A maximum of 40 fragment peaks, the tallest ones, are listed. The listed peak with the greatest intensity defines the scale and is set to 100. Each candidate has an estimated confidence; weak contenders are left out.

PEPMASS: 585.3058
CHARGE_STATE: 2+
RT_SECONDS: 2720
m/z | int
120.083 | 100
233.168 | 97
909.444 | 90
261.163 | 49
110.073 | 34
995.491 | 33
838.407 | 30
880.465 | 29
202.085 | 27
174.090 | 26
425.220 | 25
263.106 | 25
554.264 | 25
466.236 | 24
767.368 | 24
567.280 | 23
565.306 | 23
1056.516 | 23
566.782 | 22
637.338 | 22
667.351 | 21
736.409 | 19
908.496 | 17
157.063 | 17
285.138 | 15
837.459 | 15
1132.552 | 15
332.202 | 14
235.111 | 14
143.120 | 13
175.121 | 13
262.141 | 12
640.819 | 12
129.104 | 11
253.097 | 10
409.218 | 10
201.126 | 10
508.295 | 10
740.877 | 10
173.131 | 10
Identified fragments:
y2	262.141
y3	409.218
y4	466.236
y5	565.306
y7	767.368
y8	838.407
y9	909.444
y10	1056.516
b2	261.163
b3	332.202
y1-H2O	129.104
a2	233.168
internal-FD-CO	235.111
internal-FD	263.106
Imm-F	120.083
Possible peptides:
1. IFAASDVGFDK, 99%
Calculated monoisotopic mass: 1168.5764 Da
Precursor mass error: +17.6 ppm
Cleavages seen: 8 of 10
Neutral mass: 1168.597 Da
Stretches of unproven order: S5-D6, D10-K11
Probably mixed in: NSASIFHDGGVLEYSR (3+), giving y1 175.121, b2 202.085, y3 425.220, y4 554.264, y5 667.351, y8 880.465, y9 995.491, y10 1132.552

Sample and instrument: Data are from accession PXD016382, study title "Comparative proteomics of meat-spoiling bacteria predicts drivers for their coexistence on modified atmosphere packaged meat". Conditions of this sample: material: bacterial cells; medium: meat simulation medium; time: exponential growth phase. Proteins were digested with trypsin. The fragmentation method was HCD, and the measurements were made on Q Exactive HF-X.